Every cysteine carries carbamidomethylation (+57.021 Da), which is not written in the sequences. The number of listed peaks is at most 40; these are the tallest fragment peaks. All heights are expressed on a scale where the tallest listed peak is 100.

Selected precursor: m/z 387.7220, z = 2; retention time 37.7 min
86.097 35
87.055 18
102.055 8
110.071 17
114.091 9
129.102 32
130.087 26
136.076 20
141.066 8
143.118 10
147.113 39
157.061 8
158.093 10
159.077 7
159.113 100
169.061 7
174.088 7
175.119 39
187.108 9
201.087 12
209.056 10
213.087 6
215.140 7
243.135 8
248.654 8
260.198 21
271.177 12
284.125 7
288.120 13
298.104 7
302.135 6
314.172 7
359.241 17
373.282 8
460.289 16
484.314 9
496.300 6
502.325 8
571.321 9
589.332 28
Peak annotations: 86.097: imm(L/I) | 87.055: a1 | 102.055: imm(E) | 129.102: y1-H2O | 130.087: y1-NH3 | 147.113: y1 | 174.088: a2 | 260.198: y2 | 288.120: internal SAE | 314.172: internal AEL | 373.282: y3 | 484.314: y4-H2O | 502.325: y4
Best match: NSAELLK
Match confidence: long shot
Other candidates: NSAEIIK - long shot; NSAELIK - long shot
Precursor neutral mass: 773.429 Da

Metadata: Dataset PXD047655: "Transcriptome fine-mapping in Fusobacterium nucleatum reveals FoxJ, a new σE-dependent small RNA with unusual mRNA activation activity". Organism of origin: Fusobacterium nucleatum subsp. nucleatum ATCC 23726. Sample conditions: strain: ATCC 23726; material: cells; genome: NZ_CP028109.1. Digestion: trypsin. Precursors were fragmented using HCD; instrument: Orbitrap Fusion.